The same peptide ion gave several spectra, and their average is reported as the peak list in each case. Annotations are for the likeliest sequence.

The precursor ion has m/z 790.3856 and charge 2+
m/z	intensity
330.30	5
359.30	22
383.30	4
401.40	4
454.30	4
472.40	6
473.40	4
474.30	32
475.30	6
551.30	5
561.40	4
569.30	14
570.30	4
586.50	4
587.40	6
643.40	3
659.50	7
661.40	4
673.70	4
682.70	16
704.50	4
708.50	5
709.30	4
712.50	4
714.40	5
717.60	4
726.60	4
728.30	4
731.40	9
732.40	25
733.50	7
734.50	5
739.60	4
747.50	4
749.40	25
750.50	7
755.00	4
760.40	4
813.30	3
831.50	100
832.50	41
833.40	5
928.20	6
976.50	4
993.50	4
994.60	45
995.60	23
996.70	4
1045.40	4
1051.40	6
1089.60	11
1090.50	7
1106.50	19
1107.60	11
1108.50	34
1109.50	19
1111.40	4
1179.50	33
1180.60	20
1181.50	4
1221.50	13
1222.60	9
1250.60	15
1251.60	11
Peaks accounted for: 359.30 is y3 | 474.30 is y4 | 587.40 is y5 | 831.50 is y7 | 994.60 is y8 | 1108.50 is y9 | 1179.50 is y10 | 1250.60 is y11 | 682.70 is y12^2 | 330.30 is b3 | 401.40 is b4 | 472.40 is b5 | 586.50 is b6 | 749.40 is b7 | 993.50 is b9 | 1106.50 is b10 | 1221.50 is b11 | 383.30 is b4-18 | 454.30 is b5-18 | 731.40 is b7-18 | 732.40 is b7-17 | 1089.60 is b10-17 | 569.30 is b6-17 or y5-18 | 475.30 is y4 isotope | 733.50 is b7-17 isotope | 750.50 is b7 isotope | 832.50 is y7 isotope | 995.60 is y8 isotope | 1107.60 is b10 isotope | 1109.50 is y9 isotope | 1180.60 is y10 isotope | 1222.60 is b11 isotope | 1251.60 is y11 isotope
Peptide: SELAANYPFIDPDK (very strong)
Mods: none | Chemical formula: C72H106N16O24 | Theoretical neutral mass: 1578.7566 Da | Protein: UDP-N-acetylglucosamine 2-epimerase (wecB, P27828)

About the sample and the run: This sample is of Escherichia coli origin. These are CID spectra. The fragment scans are low resolution (about ±0.5 m/z).